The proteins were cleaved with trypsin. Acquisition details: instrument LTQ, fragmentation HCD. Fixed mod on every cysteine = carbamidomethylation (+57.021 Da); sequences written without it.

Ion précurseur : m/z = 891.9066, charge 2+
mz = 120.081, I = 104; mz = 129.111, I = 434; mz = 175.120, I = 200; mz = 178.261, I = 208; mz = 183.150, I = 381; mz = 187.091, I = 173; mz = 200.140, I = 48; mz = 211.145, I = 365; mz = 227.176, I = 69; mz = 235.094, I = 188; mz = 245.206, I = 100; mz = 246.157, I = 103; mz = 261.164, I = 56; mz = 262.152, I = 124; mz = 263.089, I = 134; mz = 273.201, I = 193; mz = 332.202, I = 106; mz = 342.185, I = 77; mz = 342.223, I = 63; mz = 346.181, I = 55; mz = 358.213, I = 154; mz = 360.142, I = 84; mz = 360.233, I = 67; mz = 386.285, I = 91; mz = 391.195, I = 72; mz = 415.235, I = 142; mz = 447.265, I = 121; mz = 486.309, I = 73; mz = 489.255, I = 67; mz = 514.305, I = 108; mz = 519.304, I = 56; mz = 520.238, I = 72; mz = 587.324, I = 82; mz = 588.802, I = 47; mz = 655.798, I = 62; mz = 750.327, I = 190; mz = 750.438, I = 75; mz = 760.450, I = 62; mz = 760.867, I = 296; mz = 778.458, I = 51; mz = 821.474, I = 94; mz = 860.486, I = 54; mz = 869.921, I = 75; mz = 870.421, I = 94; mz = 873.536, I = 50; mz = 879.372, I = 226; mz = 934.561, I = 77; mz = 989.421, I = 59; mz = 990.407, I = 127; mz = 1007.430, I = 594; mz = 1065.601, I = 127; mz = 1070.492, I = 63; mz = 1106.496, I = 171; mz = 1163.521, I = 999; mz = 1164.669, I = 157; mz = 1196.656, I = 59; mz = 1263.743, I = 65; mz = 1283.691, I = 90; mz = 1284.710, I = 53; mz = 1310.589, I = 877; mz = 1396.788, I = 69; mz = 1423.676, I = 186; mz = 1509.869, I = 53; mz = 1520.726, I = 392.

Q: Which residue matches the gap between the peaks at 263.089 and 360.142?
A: The difference is 97.053, which corresponds to proline (P), residue mass 97.053.

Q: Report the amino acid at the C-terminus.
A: That is arginine (R).

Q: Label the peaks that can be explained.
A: 175.120 y1 +R; 262.152 y2 +S; 391.195 y3 +E; 520.238 y4 +E; 750.327 y6 +TE; 879.372 y7 +E; 1007.430 y8 +Q; 1106.496 y9 +V; 1163.521 y10 +G; 1310.589 y11 +F; 655.798 y11^2; 1423.676 y12 +L; 1520.726 y13 +P; 760.867 y13^2; 263.089 b2 +MM; 360.142 b3 +P; 989.421 y8-H2O; 990.407 y8-NH3; 235.094 a2; 183.150 internal PL-CO; 211.145 internal PL; 342.185 internal MPL; 358.213 internal PLF; 415.235 internal PLFG; 489.255 internal MPLF; 514.305 internal PLFGV; 120.081 F immonium

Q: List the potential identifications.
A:
- MMPLFGVQETEEESR	0.99

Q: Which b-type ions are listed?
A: b2 and b3.

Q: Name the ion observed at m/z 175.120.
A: It is y1 at m/z 175.120: the last residue (R), charge 1+.

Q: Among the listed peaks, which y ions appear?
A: y1, y2, y3, y4, y6, y7, y8, y9, y10, y11, y12 and y13.